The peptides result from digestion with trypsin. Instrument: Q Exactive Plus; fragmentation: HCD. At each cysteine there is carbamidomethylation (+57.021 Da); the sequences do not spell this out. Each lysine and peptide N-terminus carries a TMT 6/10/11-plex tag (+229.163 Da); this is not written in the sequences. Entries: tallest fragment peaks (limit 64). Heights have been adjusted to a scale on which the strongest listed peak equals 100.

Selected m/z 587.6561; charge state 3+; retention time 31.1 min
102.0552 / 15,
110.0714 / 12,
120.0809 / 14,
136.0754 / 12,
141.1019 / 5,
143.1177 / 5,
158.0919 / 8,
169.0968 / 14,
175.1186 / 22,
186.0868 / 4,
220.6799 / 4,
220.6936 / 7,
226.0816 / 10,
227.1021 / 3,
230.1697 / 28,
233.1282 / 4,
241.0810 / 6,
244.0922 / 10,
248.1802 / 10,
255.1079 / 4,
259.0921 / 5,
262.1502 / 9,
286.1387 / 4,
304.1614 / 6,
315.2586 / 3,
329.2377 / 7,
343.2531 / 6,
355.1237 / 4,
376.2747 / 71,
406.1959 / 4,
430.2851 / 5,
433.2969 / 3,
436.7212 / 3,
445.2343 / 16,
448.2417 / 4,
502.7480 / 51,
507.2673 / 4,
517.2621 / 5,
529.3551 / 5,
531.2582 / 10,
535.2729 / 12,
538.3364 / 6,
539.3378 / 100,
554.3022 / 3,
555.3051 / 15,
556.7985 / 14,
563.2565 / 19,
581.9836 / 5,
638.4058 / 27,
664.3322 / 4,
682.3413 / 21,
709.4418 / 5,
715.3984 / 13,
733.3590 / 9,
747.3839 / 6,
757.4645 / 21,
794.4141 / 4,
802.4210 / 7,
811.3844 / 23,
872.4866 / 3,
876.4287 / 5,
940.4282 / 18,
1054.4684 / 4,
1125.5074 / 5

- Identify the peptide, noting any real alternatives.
  VTVLDDRPEFANR (99%)

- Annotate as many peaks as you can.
  y8++ = 502.7480; intact tag = 230.1697; y1+ = 175.1186; b5+ = 757.4645; y7++ = 445.2343; imm E = 102.0552; imm F = 120.0809; y6+ = 733.3590; y1-NH3+ = 158.0919; b1+ = 329.2377; b3+ = 529.3551; b2+ = 430.2851; prec-NH3+++ = 581.9836; y4+ = 507.2673; y7-NH3++ = 436.7212; b6+ = 872.4866
Further peaks fit a co-eluting peptide: M(+15.99)ASFEENAVYK (3+), giving y1+ = 376.2747; b2+ = 448.2417; b3+ = 535.2729; y2+ = 539.3378; y3+ = 638.4058; b4+ = 682.3413; y4+ = 709.4418; b5+ = 811.3844; b6+ = 940.4282; b7+ = 1054.4684; b8+ = 1125.5074